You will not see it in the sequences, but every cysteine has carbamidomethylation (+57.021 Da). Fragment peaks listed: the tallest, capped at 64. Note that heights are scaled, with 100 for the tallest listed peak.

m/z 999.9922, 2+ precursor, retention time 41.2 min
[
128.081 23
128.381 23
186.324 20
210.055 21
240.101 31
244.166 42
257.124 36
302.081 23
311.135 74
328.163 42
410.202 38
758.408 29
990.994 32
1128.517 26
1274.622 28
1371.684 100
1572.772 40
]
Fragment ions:
m/z 244.17: y2
m/z 758.41: y8
m/z 1274.62: y14
m/z 1371.68: y15
m/z 1572.77: y17
m/z 257.12: b2
m/z 328.16: b3
m/z 240.10: b2-NH3
m/z 311.14: b3-NH3
m/z 410.20: b4-NH3
m/z 990.99: parent-H2O++
Peptide candidates: {"QQAVSNPSGGLSDGSGLAEPK": "fairly high, 90%"}
Molecular formula: C82H135N25O33; Monoisotopic mass: 1997.9654 Da; Intensity explained: 78%; Bonds covered: 7 of 20; Protein: glucan 1,4-alpha-glucosidase (AO090003000321, Q2ULP9); Protein's organism: Aspergillus oryzae; Residues the ladder does not order: S5-N6, S8-D13, G14-E19, P20-K21

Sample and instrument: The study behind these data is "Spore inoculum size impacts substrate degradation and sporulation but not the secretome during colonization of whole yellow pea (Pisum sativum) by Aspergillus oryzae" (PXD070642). The study's record names Lathyrus oleraceus and Aspergillus oryzae RIB40. The sample: material: aqueous extract of colonized pea; time: 7 days; medium: whole yellow pea (solid-state fermentation). Digest: trypsin. Measured on Orbitrap Exploris 480.